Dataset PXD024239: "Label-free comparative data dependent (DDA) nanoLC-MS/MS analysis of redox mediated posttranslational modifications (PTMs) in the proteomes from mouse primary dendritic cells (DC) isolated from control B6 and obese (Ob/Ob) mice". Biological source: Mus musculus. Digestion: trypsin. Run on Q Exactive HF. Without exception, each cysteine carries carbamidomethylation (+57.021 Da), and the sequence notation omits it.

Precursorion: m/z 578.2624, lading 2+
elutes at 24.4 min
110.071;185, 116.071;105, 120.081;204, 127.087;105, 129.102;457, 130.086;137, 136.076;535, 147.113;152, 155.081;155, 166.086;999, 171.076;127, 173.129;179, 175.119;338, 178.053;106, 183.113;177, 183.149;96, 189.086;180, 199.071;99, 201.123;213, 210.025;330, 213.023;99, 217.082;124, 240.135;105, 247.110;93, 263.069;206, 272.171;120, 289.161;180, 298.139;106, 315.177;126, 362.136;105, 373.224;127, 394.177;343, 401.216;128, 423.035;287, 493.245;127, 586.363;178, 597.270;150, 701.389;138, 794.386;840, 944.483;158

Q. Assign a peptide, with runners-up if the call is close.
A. VM[Oxidation]DPGFVCSK [0.99]

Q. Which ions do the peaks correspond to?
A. 794.386 = y7, 129.102 = y1-18, 394.177 = y3, 120.081 = imm(F), 183.113 = b2-64, 147.113 = y1, 130.086 = y1-17, 401.216 = int PGFV, 493.245 = y4, 298.139 = b3-64, 362.136 = b3, 247.110 = b2

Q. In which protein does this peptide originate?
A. Prosaposin (Psap, Q61207), residues 502 to 511.

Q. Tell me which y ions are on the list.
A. y1, y3, y4 and y7.

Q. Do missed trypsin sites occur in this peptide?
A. None.